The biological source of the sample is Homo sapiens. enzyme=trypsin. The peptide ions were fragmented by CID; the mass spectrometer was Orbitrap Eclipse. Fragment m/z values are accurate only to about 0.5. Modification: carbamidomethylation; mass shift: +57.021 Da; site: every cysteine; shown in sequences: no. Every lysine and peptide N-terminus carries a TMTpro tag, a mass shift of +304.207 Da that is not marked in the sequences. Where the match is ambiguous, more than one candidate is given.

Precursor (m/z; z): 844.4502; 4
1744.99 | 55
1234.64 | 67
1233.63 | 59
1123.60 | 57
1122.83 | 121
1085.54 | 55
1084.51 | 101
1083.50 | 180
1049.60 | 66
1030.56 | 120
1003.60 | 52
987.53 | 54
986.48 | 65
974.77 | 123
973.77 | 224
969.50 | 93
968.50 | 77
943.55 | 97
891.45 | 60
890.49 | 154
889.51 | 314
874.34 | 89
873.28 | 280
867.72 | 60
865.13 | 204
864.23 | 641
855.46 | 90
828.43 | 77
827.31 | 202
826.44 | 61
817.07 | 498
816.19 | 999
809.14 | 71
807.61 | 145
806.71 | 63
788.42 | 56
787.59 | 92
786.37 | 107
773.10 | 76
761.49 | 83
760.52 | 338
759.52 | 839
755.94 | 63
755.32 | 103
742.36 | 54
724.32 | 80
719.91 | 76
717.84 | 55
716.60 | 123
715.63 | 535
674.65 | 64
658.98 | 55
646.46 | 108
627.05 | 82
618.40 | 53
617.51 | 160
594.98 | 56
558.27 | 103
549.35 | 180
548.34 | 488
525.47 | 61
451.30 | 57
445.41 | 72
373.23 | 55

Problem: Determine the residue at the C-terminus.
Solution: Arginine, i.e. R.

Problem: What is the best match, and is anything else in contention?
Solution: DILLPFQGQLDSIPVSNPSCPMIPLYR
Probability correct: 0.99

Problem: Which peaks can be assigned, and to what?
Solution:
ion	m/z
y3	451.30
y4	548.34
y7	889.51
y7(2+)	445.41
y8	1049.60
y8(2+)	525.47
y10	1233.63
y10(2+)	617.51
y14(2+)	816.19
y17(2+)	973.77
y20(2+)	1122.83
b3	646.46
b4	759.52
b6	1003.60
b10(2+)	715.63
b13	1744.99
b13(2+)	873.28
b13-H2O(2+)	864.23
b20-H2O(2+)	1234.64
y4 M+1	549.35
b4 M+1	760.52
y7 M+1	890.49

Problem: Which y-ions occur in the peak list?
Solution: y3, y4, y7, y8, y10, y14, y17 and y20.